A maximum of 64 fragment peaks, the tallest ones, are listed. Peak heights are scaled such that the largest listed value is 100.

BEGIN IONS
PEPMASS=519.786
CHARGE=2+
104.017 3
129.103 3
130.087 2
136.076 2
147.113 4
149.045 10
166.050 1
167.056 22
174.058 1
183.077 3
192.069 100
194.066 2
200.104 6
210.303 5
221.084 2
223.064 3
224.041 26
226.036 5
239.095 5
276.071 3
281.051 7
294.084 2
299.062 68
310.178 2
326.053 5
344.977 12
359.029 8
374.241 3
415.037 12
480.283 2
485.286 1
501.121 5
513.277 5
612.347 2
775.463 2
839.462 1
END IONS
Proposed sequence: AQM(ox)IVGLYK
Confidence: probable
Modifications: oxidation on M3; Calculated monoisotopic mass: 1037.5580 Da; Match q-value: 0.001; Protein: Ribonucleoside-diphosphate reductase subunit beta (nrdF, P50621); Residues: 135-143; Species: Bacillus subtilis
Fragment matches:
y1-H2O 129.103
y1-NH3 130.087
Imm-Y 136.076
y1 147.113
b2-NH3 183.077
b2 200.104
y2 310.178
y4 480.283
y7 839.462

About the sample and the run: Origin (species): Bacillus subtilis subsp. subtilis str. 168. Recorded for this sample: strain: 168. The peptides result from digestion with trypsin. These spectra were measured on Q Exactive.